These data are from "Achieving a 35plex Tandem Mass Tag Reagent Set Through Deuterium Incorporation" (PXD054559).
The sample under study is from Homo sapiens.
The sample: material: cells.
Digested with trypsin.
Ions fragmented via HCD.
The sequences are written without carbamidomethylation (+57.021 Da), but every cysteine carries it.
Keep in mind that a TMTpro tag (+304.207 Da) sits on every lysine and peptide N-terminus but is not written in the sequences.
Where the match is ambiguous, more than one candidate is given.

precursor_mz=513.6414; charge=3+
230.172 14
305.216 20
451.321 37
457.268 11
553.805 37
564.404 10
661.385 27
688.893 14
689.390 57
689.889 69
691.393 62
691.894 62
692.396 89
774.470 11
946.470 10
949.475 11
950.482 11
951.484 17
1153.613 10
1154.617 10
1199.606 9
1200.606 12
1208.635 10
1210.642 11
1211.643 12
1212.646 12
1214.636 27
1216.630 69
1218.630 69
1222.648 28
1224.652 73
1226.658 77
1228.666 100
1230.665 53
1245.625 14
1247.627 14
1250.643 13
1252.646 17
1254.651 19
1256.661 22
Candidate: no confident match